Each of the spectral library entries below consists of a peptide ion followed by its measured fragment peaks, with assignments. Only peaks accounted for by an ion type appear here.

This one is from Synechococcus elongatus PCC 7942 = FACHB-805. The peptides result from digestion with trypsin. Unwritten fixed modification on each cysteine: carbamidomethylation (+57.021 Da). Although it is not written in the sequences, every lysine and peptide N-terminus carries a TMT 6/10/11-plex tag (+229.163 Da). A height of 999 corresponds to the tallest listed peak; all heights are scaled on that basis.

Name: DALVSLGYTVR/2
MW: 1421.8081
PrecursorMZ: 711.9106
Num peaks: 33
112.0874 102 imm. R-NH3
136.0759 577 imm. Y
158.0926 172 y1-NH3
173.1286 142 int. SL-CO
175.1192 917 y1
183.1129 49 int. SL-H2O
201.1236 115 int. SL
230.1704 999 whole tag
257.1611 122 y2-NH3
274.1873 80 y2
345.1974 450 b1
358.2086 92 y3-NH3
388.2401 181 a2
416.2343 318 b2
501.3243 122 a3
529.3185 446 b3
595.3202 84 y5
600.3929 56 a4
628.3872 357 b4
697.4090 170 b5-H2O
702.9064 75 precursor-H2O^2
708.4043 71 y6
715.4191 333 b5
795.4362 232 y7
810.4949 71 b6-H2O
828.5062 94 b6
885.5243 365 b7
894.5059 200 y8
1007.5893 144 y9
1020.5927 58 a8
1048.5916 116 b8
1078.6267 501 y10
1149.6371 87 b9
Probability: 0.99

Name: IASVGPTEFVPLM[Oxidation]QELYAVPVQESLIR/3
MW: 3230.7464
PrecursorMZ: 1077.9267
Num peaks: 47
120.0812 251 imm. F
136.0759 112 imm. Y
169.1339 65 int. VP-CO
175.1192 257 y1
183.1496 134 int. PL-CO
197.1287 55 int. VP
211.1443 148 int. PL
230.1705 239 whole tag
258.1087 92 int. QE
276.1017 141 int. M[Oxidation]Q
315.2597 58 a1
325.1873 82 int. PVQ
343.2546 120 b1
358.1799 322 int. PLM[Oxidation]
371.1929 57 int. QEL
405.1442 112 int. M[Oxidation]QE
414.2917 142 b2
454.2299 96 int. PVQE
486.2386 160 int. PLM[Oxidation]Q
488.3196 138 y4
501.3238 250 b3
572.3979 73 a4
582.3816 89 b4-H2O
600.3922 362 b4
615.2810 258 int. PLM[Oxidation]QE
657.4138 331 b5
728.3625 78 int. PLM[Oxidation]QEL
745.4205 61 y6
855.5140 83 b7
924.5176 49 y8-NH3
941.5421 999 y8
956.5624 55 a8
984.5571 367 b8
1040.6106 225 y9
1103.6315 98 a9
1111.6483 301 y10
1131.6257 519 b9
1202.7002 84 a10
1230.6947 613 b10
1274.7135 266 y11
1275.7164 268 y11 13C
1387.8011 137 y12
1388.8015 151 y12 13C
1516.8394 59 y13
1517.8427 70 y13 13C
1938.0731 93 y17-CH4SO
1939.0782 138 y17-CH4SO 13C
Probability: 0.99

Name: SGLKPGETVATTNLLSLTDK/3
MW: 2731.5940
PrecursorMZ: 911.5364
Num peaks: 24
230.1704 999 whole tag
376.2760 889 y1
422.7867 251 b4^2
491.3033 254 y2
564.3463 264 b7^2
592.3508 472 y3
614.8690 531 b8^2
664.4031 508 b9^2
699.9222 602 b10^2
705.4348 324 y4
741.4397 184 b11-H2O^2
750.4459 348 b11^2
791.9644 242 b12-H2O^2
792.4668 935 y5
800.9699 227 b12^2
844.5654 321 b4
848.9862 265 b13-H2O^2
857.9913 869 b13^2
905.5517 491 y6
914.5328 390 b14^2
1018.6353 164 y7
1132.6774 134 y8
1398.8392 141 b10
1405.8149 119 y11
Probability: 0.99

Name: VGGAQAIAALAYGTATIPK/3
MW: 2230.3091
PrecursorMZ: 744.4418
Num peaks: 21
136.0759 212 imm. Y
157.1338 31 int. AI-CO
185.1287 41 int. AI
230.1705 362 whole tag
256.1657 43 int. AIA
301.2440 28 a1
329.2391 48 b1
376.2762 222 y1
473.3290 999 y2
514.3194 49 b4
586.4123 76 y3
642.3776 134 b5
687.4608 88 y4
713.4146 431 b6
758.4974 33 y5
826.4991 108 b7
897.5363 128 b8
916.5670 49 y7
968.5732 220 b9
1081.6577 74 b10
1152.6954 62 b11
Probability: 0.99